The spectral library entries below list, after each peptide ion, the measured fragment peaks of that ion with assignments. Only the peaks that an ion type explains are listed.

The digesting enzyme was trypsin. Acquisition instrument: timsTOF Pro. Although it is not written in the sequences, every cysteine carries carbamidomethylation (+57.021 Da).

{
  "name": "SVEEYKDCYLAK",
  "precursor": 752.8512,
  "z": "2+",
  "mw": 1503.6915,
  "mz": [1504.692, 659.800, 769.355, 897.445, 654.326, 608.250, 851.372, 1060.514, 1189.546, 445.189, 506.205, 650.796, 316.145, 709.336, 494.288],
  "h": [100.00, 8.73, 7.13, 6.81, 3.46, 2.48, 2.43, 2.29, 2.16, 1.97, 1.83, 1.76, 1.41, 1.34, 1.24],
  "assignment": ["prec+", "y10++", "y6+", "y7+", "y5+", "b5+", "b7+", "y8+", "y9+", "b4+", "b8++", "y10-H2O++", "b3+", "y11++", "y4+"]
}
How sure: 99%

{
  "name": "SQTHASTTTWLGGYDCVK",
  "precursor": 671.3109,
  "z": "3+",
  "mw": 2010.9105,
  "mz": [798.344, 911.427, 897.405, 741.321, 915.417, 521.237, 525.240, 695.309, 814.364, 1083.481, 684.300, 1101.498, 796.352, 406.209, 393.140, 490.225, 713.316, 1097.515, 540.739, 954.442, 436.191, 449.202, 542.241, 612.271, 780.336, 650.294],
  "h": [100.00, 37.40, 35.57, 25.44, 23.38, 15.25, 13.61, 12.51, 11.92, 10.78, 10.05, 9.59, 7.08, 6.39, 5.21, 4.98, 3.42, 3.24, 3.20, 3.20, 3.06, 3.01, 2.74, 2.69, 2.65, 2.47],
  "assignment": ["y7+", "y8+", "b9-H2O+", "y6+", "b9+", "y4+", "b5+", "b7-H2O+", "b8+", "b10-H2O+", "y5+", "b10+", "b8-H2O+", "y3+", "int GGYD", "int TTTW", "b7+", "y9+", "y9-NH3++", "y17-NH3++", "b4-H2O+", "b9-H2O++", "b10-H2O++", "b6+", "y7-H2O+", "y11++"]
}
How sure: 99%